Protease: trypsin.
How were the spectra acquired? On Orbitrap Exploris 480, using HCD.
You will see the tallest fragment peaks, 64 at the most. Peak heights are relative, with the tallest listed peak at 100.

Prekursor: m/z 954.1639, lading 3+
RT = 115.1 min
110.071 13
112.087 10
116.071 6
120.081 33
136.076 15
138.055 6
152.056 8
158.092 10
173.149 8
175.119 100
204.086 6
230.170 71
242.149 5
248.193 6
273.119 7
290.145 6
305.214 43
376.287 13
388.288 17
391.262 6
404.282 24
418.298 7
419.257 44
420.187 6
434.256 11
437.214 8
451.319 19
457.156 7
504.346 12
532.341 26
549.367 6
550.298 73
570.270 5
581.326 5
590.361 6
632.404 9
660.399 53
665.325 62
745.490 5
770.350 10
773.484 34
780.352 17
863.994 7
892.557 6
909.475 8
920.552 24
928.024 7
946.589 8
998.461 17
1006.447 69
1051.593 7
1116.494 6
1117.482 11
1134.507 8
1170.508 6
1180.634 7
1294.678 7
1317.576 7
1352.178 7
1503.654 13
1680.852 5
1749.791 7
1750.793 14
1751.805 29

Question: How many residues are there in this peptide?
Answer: 18 residues long.

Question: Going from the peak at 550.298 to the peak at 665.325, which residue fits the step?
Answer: The separation is 115.027, consistent with aspartate (D) at residue mass 115.027.

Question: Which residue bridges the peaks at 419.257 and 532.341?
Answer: The spacing comes out at 113.084. That corresponds to leucine or isoleucine (L/I), residue mass 113.084.

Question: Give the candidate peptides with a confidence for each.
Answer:
1. (tmtpro)-NLQLFMENK(tmtpro)QPEDDLFDR	99%

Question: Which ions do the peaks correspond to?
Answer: 112.09: immonium R-NH3, 120.08: immonium F, 158.09: y(1)-NH3, 175.12: y(1), 242.15: int. LQ, 273.12: y(2)-NH3, 290.15: y(2), 305.21: tag ion, 391.26: a(1), 419.26: b(1), 420.19: y(3)-NH3, 437.21: y(3), 457.16: int. PEDD, 504.35: a(2), 532.34: b(2), 550.30: y(4), 632.40: a(3), 660.40: b(3), 665.33: y(5), 745.49: a(4), 773.48: b(4), 780.35: y(6), 863.99: b(9)²⁺, 892.56: a(5), 920.55: b(5), 928.02: b(10)²⁺, 1006.45: y(8), 1051.59: b(6), 1116.49: y(9)-H2O, 1117.48: y(9)-NH3, 1134.51: y(9), 1180.63: b(7), 1294.68: b(8), 1680.85: y(11)

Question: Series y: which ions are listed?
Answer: y1, y2, y3, y4, y5, y6, y8, y9 and y11.